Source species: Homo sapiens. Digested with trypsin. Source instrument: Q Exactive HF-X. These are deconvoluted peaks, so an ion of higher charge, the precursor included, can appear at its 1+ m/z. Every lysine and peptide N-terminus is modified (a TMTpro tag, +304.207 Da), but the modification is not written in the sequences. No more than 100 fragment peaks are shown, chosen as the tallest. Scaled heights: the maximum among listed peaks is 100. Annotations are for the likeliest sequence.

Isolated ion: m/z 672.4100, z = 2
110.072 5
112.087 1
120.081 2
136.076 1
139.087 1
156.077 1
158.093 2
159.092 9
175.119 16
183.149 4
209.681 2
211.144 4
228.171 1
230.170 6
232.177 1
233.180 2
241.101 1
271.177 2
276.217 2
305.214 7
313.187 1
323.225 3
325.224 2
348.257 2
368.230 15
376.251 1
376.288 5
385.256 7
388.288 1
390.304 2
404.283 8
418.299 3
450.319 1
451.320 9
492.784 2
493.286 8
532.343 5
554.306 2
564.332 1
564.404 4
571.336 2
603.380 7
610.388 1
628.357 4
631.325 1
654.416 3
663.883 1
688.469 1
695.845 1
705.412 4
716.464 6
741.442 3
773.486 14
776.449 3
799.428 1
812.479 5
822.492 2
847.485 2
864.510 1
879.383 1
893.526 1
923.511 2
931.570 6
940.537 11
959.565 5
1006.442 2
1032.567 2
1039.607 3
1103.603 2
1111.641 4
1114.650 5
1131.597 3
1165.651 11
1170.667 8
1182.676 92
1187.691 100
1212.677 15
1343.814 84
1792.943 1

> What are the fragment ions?
112.09  imm R-NH3
158.09  y1-NH3
159.09  imm W
175.12  y1
271.18  y2-NH3
305.21  tag ion
313.19  QAL internal
368.23  y3-NH3
376.29  a1
385.26  y3
404.28  b1
532.34  b2
554.31  y4-NH3
571.34  y4
603.38  b3
628.36  y5
688.47  a4
716.46  b4
741.44  y6
773.49  b5
812.48  y7
923.51  y8-NH3
931.57  a6
940.54  y8
959.57  b6
1343.81  parent

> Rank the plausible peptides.
VQALGWPLR, 99%